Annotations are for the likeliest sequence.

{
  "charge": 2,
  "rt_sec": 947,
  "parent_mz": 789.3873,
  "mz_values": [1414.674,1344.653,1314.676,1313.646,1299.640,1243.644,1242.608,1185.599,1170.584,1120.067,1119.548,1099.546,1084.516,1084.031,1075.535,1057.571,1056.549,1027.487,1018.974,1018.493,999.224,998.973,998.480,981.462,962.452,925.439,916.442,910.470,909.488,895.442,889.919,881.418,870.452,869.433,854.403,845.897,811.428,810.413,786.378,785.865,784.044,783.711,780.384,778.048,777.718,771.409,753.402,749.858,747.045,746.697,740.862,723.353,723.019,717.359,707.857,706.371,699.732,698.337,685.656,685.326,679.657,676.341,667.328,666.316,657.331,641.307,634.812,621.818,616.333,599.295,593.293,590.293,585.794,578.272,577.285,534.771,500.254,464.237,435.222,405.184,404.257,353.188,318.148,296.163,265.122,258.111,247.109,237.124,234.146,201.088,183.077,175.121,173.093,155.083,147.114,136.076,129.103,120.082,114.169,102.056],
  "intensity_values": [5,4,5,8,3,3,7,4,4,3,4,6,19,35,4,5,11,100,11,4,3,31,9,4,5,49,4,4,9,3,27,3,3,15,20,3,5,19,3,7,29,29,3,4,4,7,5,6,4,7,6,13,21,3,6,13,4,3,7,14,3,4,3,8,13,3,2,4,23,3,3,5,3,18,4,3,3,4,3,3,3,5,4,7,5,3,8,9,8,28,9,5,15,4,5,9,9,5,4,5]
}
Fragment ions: 147.114 -> y1, 234.146 -> y2, 404.257 -> y4, 616.333 -> y6, 753.402 -> y7, 810.413 -> y8, 909.488 -> y9, 1056.549 -> y10, 1185.599 -> y11, 593.293 -> y11 2+, 1242.608 -> y12, 621.818 -> y12 2+, 1313.646 -> y13, 657.331 -> y13 2+, 1414.674 -> y14, 707.857 -> y14 2+, 265.122 -> b2, 962.452 -> b9, 1344.653 -> b13, 129.103 -> y1-H2O, 599.295 -> y6-NH3, 247.109 -> b2-H2O, 318.148 -> b3-H2O, 237.124 -> a2, 780.384 -> prec-H2O 2+, 102.056 -> imm E, 120.082 -> imm F, 136.076 -> imm Y
Best hit: YTAGEFVGHPDAVSK
Assignment confidence: very strong, 99%
Mods: none; Elemental formula: C71H104N18O23; Theoretical neutral mass: 1576.7522 Da; Error: +5.0 ppm; Intensity explained: 22%; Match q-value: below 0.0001; Species: Acididesulfobacillus acetoxydans; Order not fixed by the main ion series: P10-D11, A12-V13
Probably co-isolated: EALGFAAHRDEATEYKNMSAR/3 at m/z 789.71, with 175.121 -> y1, 201.088 -> b2, 578.272 -> y5, 706.371 -> y6, 869.433 -> y7, 998.480 -> y8

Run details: The sample material stems from Acididesulfobacillus acetoxydans. Digestion enzyme: trypsin. The fragmentation method was HCD, and the measurements were made on Orbitrap Exploris 480.